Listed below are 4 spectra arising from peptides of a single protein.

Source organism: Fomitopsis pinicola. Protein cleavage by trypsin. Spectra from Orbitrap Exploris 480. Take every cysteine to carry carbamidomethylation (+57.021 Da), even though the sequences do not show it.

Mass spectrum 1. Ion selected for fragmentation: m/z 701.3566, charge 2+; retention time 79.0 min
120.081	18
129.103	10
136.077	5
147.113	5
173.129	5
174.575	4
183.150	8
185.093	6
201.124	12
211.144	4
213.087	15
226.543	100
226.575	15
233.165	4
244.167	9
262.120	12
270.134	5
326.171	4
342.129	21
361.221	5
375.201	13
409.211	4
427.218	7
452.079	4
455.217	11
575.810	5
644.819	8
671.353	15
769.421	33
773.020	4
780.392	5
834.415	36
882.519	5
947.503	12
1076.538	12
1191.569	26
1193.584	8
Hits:
#1 LPDEIYFYVSR, very high, 99%
Identified fragments:
* 834.415 = y6
* 1191.569 = y9
* 342.129 = int PDE
* 120.081 = imm. F
* 671.353 = y5
* 1076.538 = y8
* 947.503 = y7
* 455.217 = b4
* 644.819 = y10^2
* 183.150 = a2
* 427.218 = a4
* 136.077 = imm. Y
* 361.221 = y3
* 211.144 = b2
* 326.171 = b3

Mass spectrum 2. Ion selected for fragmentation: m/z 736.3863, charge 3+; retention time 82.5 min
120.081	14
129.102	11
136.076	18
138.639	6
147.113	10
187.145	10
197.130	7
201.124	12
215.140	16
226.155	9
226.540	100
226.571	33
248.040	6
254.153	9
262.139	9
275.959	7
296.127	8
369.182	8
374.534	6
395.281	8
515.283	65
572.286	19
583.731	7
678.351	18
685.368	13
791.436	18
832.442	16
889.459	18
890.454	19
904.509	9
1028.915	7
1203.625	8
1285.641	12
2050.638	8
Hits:
#1 SYIHAIFGPTDTLLYPGVDK, very high, 98%
Identified fragments:
* 515.283 = y5
* 572.286 = b5
* 890.454 = b8 M+1
* 678.351 = y6
* 136.076 = imm. Y
* 889.459 = b8
* 791.436 = y7
* 215.140 = int TL
* 832.442 = b7
* 120.081 = imm. F
* 685.368 = b6
* 1285.641 = b12-H2O
* 129.102 = y1-H2O
* 147.113 = y1
* 187.145 = int TL-CO
* 904.509 = y8
* 262.139 = y2
* 1203.625 = y11-H2O
* 197.130 = int TL-H2O

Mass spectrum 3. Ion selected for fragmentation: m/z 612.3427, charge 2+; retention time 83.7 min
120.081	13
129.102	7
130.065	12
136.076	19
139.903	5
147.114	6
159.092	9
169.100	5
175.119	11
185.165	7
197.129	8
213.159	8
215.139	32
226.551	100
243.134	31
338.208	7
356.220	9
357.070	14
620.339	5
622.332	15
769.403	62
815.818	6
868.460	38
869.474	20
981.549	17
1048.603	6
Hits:
#1 ELLVFNSFVR, very high, 99%
Identified fragments:
* 769.403 = y6
* 868.460 = y7
* 215.139 = a2
* 243.134 = b2
* 981.549 = y8
* 622.332 = y5
* 120.081 = imm. F
* 175.119 = y1
* 356.220 = b3
* 213.159 = int LV
* 185.165 = int LV-CO
* 338.208 = b3-H2O

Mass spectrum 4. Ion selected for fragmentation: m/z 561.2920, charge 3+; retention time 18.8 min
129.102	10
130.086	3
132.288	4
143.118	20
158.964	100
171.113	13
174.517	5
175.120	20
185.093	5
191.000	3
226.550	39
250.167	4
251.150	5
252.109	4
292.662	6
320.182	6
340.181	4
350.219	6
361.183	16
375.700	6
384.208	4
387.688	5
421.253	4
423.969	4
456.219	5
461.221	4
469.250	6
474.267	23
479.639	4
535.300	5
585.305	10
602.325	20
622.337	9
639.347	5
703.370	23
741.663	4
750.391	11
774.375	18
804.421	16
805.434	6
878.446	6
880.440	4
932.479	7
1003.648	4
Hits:
#1 AVLHNSQQTTQLADR, very high, 99%
Identified fragments:
* 474.267 = y4
* 703.370 = y6
* 602.325 = y5
* 143.118 = a2
* 175.120 = y1
* 804.421 = y7
* 361.183 = y3
* 171.113 = b2
* 750.391 = b7
* 585.305 = y5-NH3
* 622.337 = b6
* 932.479 = y8
* 878.446 = b8
* 350.219 = int VLH
* 375.700 = b7^2
* 292.662 = y5-H2O^2
* 251.150 = int LH
* 535.300 = b5
* 252.109 = int HN
* 421.253 = b4

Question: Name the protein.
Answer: XPG-I domain-containing protein (FOMPIDRAFT_1059005, S8FXY2, Fomitopsis schrenkii).

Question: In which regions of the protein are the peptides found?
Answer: SYIHAIFGPTDTLLYPGVDK (174-193), LPDEIYFYVSR (346-356), AVLHNSQQTTQLADR (435-449), ELLVFNSFVR (615-624).

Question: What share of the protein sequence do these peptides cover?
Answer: The covered part amounts to 56 of 767 residues (7%).